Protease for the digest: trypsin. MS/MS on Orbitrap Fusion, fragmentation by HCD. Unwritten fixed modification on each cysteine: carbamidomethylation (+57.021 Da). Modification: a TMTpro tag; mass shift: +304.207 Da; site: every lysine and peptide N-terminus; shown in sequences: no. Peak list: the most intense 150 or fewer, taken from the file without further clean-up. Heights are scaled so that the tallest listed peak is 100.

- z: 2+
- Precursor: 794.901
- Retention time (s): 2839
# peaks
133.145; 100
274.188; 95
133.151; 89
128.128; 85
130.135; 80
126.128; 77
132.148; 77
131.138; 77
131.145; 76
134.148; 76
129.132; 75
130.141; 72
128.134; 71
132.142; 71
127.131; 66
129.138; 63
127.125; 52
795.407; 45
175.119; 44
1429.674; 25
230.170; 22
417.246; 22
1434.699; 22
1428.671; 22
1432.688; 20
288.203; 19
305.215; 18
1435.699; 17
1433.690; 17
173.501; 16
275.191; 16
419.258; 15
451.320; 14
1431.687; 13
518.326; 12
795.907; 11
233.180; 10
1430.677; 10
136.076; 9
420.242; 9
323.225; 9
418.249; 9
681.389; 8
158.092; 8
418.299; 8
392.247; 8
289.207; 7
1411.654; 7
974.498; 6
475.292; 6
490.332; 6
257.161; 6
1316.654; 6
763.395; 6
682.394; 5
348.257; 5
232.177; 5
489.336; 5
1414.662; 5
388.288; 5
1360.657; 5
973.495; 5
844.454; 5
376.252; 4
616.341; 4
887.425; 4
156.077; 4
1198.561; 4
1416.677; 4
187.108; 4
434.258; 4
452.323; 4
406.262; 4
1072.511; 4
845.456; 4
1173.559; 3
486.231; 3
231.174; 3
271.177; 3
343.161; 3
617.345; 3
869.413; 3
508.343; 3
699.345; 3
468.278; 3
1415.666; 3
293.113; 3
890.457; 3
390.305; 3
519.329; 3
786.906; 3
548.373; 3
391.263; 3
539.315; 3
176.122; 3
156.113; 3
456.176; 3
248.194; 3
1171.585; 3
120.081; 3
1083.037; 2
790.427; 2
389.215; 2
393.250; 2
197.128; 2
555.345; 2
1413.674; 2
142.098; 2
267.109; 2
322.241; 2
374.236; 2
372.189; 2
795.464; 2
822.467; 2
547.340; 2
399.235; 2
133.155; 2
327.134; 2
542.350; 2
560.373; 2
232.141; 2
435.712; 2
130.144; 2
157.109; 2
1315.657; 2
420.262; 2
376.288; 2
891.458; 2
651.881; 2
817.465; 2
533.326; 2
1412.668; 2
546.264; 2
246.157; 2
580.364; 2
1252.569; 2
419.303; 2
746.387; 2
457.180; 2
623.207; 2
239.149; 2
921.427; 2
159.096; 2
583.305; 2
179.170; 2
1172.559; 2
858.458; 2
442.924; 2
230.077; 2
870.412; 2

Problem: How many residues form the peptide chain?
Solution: 11 residues.

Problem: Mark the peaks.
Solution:
F immonium	120.081
reporter	126.128
reporter	127.125
reporter	127.131
reporter	128.128
reporter	128.134
reporter	129.132
reporter	129.138
reporter	130.135
reporter	130.141
reporter	130.144
reporter	131.138
reporter	131.145
reporter	132.142
reporter	132.148
reporter	133.145
reporter	133.151
reporter	133.155
reporter	134.148
y1-H2O	157.109
y1-NH3	158.092
y1-NH3 isotope	159.096
y1	175.119
y1 isotope	176.122
y2-NH3	271.177
y2	288.203
y2 isotope	289.207
cleaved tag	305.215
b1	392.247
b1 isotope	393.250
y3-H2O	399.235
y3	417.246
y3 isotope	418.249
b2	539.315
b3	699.345
b5-H2O	869.413
b5-H2O isotope	870.412
b5	887.425
y8	890.457
y8 isotope	891.458
b8	1172.559

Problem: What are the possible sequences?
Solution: SFCSTVADEIR
Reliability: very high
Probable second peptide in the scan: NVYYELNDVR [z=2] - y2 274.188, y3 389.215, b2 518.326, y5 616.341, b3 681.389, b4 844.454, b5 973.495, b8 1315.657